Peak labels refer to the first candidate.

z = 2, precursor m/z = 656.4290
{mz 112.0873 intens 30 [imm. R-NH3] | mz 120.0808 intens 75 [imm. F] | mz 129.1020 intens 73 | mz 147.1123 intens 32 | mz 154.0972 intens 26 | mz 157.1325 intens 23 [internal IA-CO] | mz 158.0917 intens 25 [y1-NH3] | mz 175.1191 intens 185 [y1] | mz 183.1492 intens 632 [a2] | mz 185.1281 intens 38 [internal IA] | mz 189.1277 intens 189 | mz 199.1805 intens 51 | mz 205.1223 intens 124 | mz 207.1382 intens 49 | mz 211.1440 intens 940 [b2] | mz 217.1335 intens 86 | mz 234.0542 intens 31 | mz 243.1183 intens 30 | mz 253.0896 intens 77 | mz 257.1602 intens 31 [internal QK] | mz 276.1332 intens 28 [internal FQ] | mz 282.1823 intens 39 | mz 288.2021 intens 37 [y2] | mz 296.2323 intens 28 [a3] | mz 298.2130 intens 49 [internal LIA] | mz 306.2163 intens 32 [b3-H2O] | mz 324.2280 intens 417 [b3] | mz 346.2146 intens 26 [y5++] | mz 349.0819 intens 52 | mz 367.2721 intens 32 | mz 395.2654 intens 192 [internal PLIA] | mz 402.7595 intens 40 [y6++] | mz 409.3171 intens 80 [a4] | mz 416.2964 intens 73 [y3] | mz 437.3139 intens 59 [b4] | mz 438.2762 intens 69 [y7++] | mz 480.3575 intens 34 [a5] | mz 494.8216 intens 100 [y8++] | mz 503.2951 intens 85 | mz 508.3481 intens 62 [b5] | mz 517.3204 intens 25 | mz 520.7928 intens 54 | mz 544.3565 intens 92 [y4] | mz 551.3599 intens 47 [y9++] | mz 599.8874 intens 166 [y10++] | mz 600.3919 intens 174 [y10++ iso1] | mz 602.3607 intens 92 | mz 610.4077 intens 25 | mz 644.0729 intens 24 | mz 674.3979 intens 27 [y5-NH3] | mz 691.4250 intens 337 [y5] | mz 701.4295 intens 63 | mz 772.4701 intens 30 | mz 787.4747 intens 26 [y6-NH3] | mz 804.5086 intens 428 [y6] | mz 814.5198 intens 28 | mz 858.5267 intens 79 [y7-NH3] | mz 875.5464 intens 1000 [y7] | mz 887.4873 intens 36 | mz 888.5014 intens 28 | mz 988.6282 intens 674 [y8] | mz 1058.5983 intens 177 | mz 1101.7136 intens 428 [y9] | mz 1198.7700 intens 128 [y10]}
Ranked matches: {"IPLIALFQKLR": "99%"}
Mods: none
Molecular formula: C64H110N16O13
Mass error: -0.3 ppm
Cleavages seen: 10 of 10

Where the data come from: Conditions of this sample: run type: standard. Tandem mass spectra were obtained by HCD. Source: synthetic peptides.